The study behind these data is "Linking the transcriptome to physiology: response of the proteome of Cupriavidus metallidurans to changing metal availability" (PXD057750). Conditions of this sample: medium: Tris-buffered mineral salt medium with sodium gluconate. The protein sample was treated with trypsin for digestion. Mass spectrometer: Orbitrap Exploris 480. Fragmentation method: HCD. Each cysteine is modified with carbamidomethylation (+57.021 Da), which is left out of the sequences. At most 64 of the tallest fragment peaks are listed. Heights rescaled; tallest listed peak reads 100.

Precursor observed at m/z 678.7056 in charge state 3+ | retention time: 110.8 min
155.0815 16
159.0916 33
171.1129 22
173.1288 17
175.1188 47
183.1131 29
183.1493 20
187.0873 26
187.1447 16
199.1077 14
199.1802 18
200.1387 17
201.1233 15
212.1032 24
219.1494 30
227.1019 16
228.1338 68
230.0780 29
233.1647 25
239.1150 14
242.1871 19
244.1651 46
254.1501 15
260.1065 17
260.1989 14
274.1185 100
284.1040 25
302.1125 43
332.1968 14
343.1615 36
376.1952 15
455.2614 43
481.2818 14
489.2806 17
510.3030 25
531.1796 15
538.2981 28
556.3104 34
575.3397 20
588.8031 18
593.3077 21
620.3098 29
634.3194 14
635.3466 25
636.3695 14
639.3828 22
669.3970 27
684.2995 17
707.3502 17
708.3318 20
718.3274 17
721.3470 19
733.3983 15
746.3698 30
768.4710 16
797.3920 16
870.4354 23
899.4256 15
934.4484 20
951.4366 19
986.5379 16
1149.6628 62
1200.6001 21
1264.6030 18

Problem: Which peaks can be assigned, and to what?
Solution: 244.1651: y2, 455.2614: y4, 228.1338: y4 2+, 556.3104: y5, 669.3970: y6, 768.4710: y7, 1149.6628: y11, 575.3397: y11 2+, 639.3828: y12 2+, 302.1125: b2, 531.1796: b4, 538.2981: y5-H2O, 284.1040: b2-H2O, 274.1185: a2, 254.1501: int(PGV), 343.1615: int(NDL), 159.0916: Imm-W

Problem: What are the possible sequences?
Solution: DWNDLIKPGVQVITPNPK [99%]
Looks chimeric with: LNFGIGAVGSSVHLAGDM(ox)FK (3+), giving 684.2995: y6, 797.3920: y7, 934.4484: y8, 1264.6030: y12